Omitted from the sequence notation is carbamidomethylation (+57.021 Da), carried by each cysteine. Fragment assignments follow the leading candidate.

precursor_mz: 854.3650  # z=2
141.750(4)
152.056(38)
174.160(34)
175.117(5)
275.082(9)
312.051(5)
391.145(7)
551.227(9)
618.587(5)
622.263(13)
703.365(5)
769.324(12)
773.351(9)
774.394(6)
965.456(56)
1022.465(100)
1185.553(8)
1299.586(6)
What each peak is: 175.117 y1 +R | 551.227 y4 +SCE | 622.263 y5 +A | 769.324 y6 +F | 965.456 y8 +PV | 1022.465 y9 +G | 1185.553 y10 +Y | 1299.586 y11 +N | 391.145 b3-H2O | 275.082 internal-CN
Proposed sequence: FTCNYGPVFASCER, probability 0.99
Molecular formula: C74H106N20O23S2; Intensity explained: 68%; Bond coverage: 8 of 13; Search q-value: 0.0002; Organism: Caenorhabditis elegans; Stretches of unproven order: F1-C3, P7-V8, S11-E13

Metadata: The biological source of the sample is Caenorhabditis elegans. Sample details: material: whole worm lysate, RNA bait pulldown; time: gravid adult; medium: NGM plates with E. coli HB101. Digestion protease: trypsin. Data were collected on Q Exactive. Peaks come from MaxQuant's processed lists, in which most multiply charged fragments are given as 1+.